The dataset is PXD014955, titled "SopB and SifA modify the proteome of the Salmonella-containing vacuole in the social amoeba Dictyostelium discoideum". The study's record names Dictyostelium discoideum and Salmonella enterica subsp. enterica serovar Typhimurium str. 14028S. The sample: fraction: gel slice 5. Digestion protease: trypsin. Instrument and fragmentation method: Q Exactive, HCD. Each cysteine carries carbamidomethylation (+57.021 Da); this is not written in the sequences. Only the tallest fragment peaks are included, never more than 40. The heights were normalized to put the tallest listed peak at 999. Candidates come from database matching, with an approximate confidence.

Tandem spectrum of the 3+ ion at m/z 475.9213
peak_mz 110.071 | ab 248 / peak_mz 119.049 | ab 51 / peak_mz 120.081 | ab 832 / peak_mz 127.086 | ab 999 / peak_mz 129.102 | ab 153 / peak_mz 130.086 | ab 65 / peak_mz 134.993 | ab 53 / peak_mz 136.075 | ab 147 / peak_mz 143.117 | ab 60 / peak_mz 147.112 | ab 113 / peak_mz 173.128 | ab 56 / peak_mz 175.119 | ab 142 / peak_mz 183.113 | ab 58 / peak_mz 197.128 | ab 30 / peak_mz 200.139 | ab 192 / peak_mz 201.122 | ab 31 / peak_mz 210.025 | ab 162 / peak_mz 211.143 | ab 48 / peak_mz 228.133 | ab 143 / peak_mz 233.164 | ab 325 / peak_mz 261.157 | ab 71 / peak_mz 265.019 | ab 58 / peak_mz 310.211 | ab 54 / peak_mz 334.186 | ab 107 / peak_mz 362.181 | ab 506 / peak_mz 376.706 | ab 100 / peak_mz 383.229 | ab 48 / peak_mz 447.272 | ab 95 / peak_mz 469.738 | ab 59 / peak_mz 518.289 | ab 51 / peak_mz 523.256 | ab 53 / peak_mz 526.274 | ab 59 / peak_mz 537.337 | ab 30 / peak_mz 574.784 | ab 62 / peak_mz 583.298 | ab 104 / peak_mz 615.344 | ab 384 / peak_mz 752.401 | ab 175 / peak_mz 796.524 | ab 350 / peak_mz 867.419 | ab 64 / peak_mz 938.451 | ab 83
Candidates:
#1 FLNLADHPTIER 0.99
Modified residues: none | Chemical formula: C64H100N18O19 | Cleavages seen: 8 of 11 | From protein: V-type proton ATPase subunit B (vatB, Q76NU1)
Annotated peaks:
peak_mz 110.071 | ab 248 | annotation H immonium / peak_mz 119.049 | ab 51 | annotation n/a / peak_mz 120.081 | ab 832 | annotation F immonium / peak_mz 127.086 | ab 999 | annotation n/a / peak_mz 129.102 | ab 153 | annotation n/a / peak_mz 130.086 | ab 65 | annotation n/a / peak_mz 134.993 | ab 53 | annotation n/a / peak_mz 136.075 | ab 147 | annotation n/a / peak_mz 143.117 | ab 60 | annotation n/a / peak_mz 147.112 | ab 113 | annotation n/a / peak_mz 173.128 | ab 56 | annotation n/a / peak_mz 175.119 | ab 142 | annotation y(1) / peak_mz 183.113 | ab 58 | annotation n/a / peak_mz 197.128 | ab 30 | annotation n/a / peak_mz 200.139 | ab 192 | annotation internal LN-CO / peak_mz 201.122 | ab 31 | annotation n/a / peak_mz 210.025 | ab 162 | annotation n/a / peak_mz 211.143 | ab 48 | annotation n/a / peak_mz 228.133 | ab 143 | annotation internal LN / peak_mz 233.164 | ab 325 | annotation a(2) / peak_mz 261.157 | ab 71 | annotation b(2) / peak_mz 265.019 | ab 58 | annotation n/a / peak_mz 310.211 | ab 54 | annotation n/a / peak_mz 334.186 | ab 107 | annotation n/a / peak_mz 362.181 | ab 506 | annotation n/a / peak_mz 376.706 | ab 100 | annotation y(6)^2 / peak_mz 383.229 | ab 48 | annotation n/a / peak_mz 447.272 | ab 95 | annotation n/a / peak_mz 469.738 | ab 59 | annotation y(8)^2 / peak_mz 518.289 | ab 51 | annotation y(4) / peak_mz 523.256 | ab 53 | annotation n/a / peak_mz 526.274 | ab 59 | annotation y(9)^2 / peak_mz 537.337 | ab 30 | annotation n/a / peak_mz 574.784 | ab 62 | annotation y(10)-NH3^2 / peak_mz 583.298 | ab 104 | annotation y(10)^2 / peak_mz 615.344 | ab 384 | annotation y(5) / peak_mz 752.401 | ab 175 | annotation y(6) / peak_mz 796.524 | ab 350 | annotation n/a / peak_mz 867.419 | ab 64 | annotation y(7) / peak_mz 938.451 | ab 83 | annotation y(8)